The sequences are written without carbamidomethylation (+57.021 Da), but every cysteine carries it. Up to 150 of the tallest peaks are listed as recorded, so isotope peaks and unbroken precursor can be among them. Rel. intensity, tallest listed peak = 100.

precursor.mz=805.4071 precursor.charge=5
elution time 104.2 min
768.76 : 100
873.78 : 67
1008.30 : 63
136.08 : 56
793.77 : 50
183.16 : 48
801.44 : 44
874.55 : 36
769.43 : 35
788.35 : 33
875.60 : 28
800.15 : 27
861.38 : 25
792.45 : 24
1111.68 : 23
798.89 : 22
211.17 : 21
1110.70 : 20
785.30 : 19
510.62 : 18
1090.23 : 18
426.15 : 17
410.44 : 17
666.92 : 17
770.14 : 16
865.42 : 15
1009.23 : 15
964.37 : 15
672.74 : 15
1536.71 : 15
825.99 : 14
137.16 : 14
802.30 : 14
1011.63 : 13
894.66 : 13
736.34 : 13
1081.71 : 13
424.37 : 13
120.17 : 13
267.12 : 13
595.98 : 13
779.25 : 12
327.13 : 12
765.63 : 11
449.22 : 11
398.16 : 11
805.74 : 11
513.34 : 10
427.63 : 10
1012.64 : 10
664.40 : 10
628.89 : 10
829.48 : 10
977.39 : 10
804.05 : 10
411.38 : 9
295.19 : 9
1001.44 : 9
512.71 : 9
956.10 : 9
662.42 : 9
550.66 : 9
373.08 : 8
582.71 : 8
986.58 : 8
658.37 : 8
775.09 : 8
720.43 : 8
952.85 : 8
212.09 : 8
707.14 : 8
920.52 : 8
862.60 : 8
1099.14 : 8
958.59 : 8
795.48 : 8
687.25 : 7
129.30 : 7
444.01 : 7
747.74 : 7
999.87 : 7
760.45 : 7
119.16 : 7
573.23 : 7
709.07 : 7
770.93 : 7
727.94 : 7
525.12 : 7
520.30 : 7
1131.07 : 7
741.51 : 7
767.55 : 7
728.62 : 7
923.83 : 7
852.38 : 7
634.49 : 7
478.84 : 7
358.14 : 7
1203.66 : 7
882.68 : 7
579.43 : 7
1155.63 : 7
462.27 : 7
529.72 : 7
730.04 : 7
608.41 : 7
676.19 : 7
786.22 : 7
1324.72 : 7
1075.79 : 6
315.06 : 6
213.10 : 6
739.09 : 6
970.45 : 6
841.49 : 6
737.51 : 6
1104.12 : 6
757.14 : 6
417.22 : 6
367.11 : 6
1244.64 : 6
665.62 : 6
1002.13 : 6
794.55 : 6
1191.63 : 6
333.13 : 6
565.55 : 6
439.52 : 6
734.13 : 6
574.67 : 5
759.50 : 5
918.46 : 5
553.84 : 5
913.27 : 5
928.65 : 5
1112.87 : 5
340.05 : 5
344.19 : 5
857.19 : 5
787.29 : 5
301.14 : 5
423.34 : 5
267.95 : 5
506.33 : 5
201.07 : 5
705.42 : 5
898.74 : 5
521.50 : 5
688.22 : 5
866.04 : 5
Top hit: FFDWAYKN[Deamidated]GDKLATELDYVPLPDNVVGLIHEEWK
Posterior probability: 45%
Alternative assignments: FFDWAYKNGDKLATELDYVPLPDNVVGLIHEEWK with an M+1 precursor, 35%; FFDWAYKNGDKLATELDYVPLPDN[Deamidated]VVGLIHEEWK, 15%
Observed mass: 4021.999 Da
Matched peaks (best match): 768.76 [y(13)^2], 873.78 [y(15)^2], 1008.30 [b(17)^2], 136.08 [Y immonium], 1110.70 [y(9)], 1090.23 [b(18)^2], 410.44 [b(3)], 1011.63 [y(8)], 894.66 [b(15)^2], 120.17 [F immonium], 267.12 [a(2)], 1012.64 [y(8) iso1], 295.19 [b(2)], 662.42 [y(11)^2], 958.59 [b(7)], 462.27 [y(3)], 841.49 [y(6)], 1244.64 [b(21)^2], 333.13 [y(2)]

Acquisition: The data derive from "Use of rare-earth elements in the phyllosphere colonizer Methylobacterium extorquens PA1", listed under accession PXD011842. The sample is from Methylorubrum extorquens PA1. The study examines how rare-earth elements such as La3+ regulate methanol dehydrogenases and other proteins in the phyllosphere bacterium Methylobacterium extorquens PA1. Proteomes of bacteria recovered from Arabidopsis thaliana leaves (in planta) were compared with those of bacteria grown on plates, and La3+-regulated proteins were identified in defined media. The sample was digested using trypsin. Spectra were recorded on Orbitrap Fusion using HCD fragmentation. Expect fragment mass errors of up to 0.5 m/z.